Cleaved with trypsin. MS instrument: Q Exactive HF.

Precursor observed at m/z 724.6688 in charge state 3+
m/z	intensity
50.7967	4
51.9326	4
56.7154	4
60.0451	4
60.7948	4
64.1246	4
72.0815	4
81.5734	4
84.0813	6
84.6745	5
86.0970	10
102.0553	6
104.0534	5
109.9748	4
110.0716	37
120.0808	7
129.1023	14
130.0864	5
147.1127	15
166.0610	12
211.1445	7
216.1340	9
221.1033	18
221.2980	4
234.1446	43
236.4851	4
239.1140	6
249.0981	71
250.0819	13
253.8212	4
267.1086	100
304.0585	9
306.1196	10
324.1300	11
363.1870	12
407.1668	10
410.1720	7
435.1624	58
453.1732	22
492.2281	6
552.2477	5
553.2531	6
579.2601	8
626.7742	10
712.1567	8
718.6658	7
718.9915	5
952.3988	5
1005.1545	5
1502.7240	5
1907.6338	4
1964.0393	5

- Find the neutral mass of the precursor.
  Computed: 2170.985 Da. Method: (m/z − 1.00728) × 3.

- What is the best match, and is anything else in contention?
  EHGEPLFSSHMLDLSEESK
Confidence: very strong, 99%
Other candidates: n/a

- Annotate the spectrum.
  147.11 y1, 234.14 y2, 363.19 y3, 492.23 y4, 579.26 y5, 267.11 b2, 324.13 b3, 453.17 b4, 626.77 b11++, 129.10 y1-H2O, 130.09 y1-NH3, 216.13 y2-H2O, 249.10 b2-H2O, 306.12 b3-H2O, 435.16 b4-H2O, 552.25 b10-H2O++, 102.06 a1, 239.11 a2, 718.67 parent-H2O+++, 718.99 parent-NH3+++, 211.14 internal PL, 60.05 imm. S, 84.08 imm. K-NH3, 86.10 imm. L/I, 104.05 imm. M, 110.07 imm. H, 120.08 imm. F

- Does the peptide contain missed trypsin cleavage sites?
  Zero missed sites.